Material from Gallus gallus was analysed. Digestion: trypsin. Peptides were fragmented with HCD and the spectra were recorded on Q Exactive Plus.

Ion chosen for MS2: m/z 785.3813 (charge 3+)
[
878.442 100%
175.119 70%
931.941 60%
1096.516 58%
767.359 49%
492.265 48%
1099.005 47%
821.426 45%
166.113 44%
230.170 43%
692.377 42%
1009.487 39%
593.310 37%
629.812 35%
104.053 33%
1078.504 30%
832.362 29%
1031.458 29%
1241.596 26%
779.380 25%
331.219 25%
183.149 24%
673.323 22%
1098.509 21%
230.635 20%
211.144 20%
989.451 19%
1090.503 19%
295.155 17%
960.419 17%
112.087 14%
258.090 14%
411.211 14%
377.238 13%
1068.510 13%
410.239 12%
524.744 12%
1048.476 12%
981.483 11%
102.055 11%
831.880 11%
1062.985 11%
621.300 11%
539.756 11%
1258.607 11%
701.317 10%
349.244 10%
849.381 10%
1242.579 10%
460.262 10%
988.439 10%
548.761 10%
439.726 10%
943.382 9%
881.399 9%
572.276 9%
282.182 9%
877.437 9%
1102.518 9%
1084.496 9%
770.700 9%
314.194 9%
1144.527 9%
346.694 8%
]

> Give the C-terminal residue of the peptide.
R = arginine.

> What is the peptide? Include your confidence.
  (tmt)-FDTVEGMSPLAQMEEERR: 99%

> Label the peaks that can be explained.
102.055 is imm. E, 104.053 is imm. M, 112.087 is imm. R-NH3, 166.113 is y2++, 175.119 is y1+, 183.149 is internal-PL-CO, 211.144 is internal-PL, 230.170 is tag ion, 230.635 is y3++, 282.182 is internal-PLA, 295.155 is y4++, 314.194 is y2-NH3+, 331.219 is y2+, 349.244 is a1+, 377.238 is b1+, 410.239 is internal-PLAQ, 460.262 is y3+, 492.265 is b2+, 524.744 is y8++, 572.276 is y4-NH3+, 593.310 is b3+, 621.300 is y10-NH3++, 629.812 is y10++, 673.323 is y11++, 692.377 is b4+, 701.317 is y5-NH3+, 767.359 is y13++, 779.380 is precursor-H2O+++, 821.426 is b5+, 831.880 is y14++, 832.362 is y6-NH3+, 849.381 is y6+, 878.442 is b6+, 931.941 is y16++, 960.419 is y7-NH3+, 981.483 is a7+, 989.451 is y17++, 1009.487 is b7+, 1031.458 is y8-NH3+, 1048.476 is y8+, 1078.504 is b8-H2O+, 1090.503 is b17++, 1096.516 is b8+, 1144.527 is y9-NH3+, 1241.596 is y10-NH3+, 1258.607 is y10+